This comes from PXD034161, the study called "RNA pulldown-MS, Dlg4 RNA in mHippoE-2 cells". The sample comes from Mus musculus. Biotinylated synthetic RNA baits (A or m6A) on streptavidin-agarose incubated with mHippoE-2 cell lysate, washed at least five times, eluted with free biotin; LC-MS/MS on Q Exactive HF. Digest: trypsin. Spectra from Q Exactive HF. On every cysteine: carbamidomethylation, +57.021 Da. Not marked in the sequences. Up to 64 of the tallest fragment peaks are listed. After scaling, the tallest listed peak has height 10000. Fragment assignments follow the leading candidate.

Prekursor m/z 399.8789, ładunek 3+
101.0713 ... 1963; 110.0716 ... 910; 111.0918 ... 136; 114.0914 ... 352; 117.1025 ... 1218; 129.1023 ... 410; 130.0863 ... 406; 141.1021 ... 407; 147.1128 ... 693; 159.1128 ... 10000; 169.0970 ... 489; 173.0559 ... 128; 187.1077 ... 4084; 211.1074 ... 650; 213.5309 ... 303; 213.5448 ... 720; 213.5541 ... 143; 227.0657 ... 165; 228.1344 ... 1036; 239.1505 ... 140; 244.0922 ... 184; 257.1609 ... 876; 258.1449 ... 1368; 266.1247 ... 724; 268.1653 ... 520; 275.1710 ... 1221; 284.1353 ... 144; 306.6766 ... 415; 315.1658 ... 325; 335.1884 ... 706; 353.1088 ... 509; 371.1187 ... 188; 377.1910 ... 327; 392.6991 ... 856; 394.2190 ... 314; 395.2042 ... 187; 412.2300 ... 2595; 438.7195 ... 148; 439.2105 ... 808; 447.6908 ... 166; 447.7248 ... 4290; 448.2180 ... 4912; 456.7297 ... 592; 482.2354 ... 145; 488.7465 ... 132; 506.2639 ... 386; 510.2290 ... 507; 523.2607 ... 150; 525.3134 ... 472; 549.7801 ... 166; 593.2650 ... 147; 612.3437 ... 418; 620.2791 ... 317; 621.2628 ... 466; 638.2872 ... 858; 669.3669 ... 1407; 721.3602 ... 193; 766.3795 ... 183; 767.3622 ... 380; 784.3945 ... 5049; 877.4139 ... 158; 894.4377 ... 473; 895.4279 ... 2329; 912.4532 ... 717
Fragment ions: 147.1128 -> y1, 275.1710 -> y2, 412.2300 -> y3, 525.3134 -> y4, 612.3437 -> y5, 306.6766 -> y5++, 669.3669 -> y6, 335.1884 -> y6++, 784.3945 -> y7, 392.6991 -> y7++, 912.4532 -> y8, 456.7297 -> y8++, 506.2639 -> y9++, 549.7801 -> y10++, 187.1077 -> b2, 129.1023 -> y1-H2O, 130.0863 -> y1-NH3, 257.1609 -> y2-H2O, 258.1449 -> y2-NH3, 394.2190 -> y3-H2O, 395.2042 -> y3-NH3, 766.3795 -> y7-H2O, 767.3622 -> y7-NH3, 894.4377 -> y8-H2O, 895.4279 -> y8-NH3, 447.7248 -> y8-H2O++, 448.2180 -> y8-NH3++, 169.0970 -> b2-H2O, 268.1653 -> b3-H2O, 159.1128 -> a2, 173.0559 -> int N[Deamidated]G, 228.1344 -> int VQ, 244.0922 -> int QN[Deamidated], 266.1247 -> int HQ, 315.1658 -> int SVQ, 101.0713 -> Imm-Q, 110.0716 -> Imm-H
Possible identities:
1) VSVQN[Deamidated]GSIHQK: high
Elemental formula: C50H84N16O18 | Mass error: -0.1 ppm | Matched intensity: 84% | Backbone bonds with an ion: 10 of 10 | Protein: YTH domain-containing family protein 3 (Ythdf3, Q8BYK6) | Location: 17-27 | Species: Mus musculus | Neutral mass: 1196.615 Da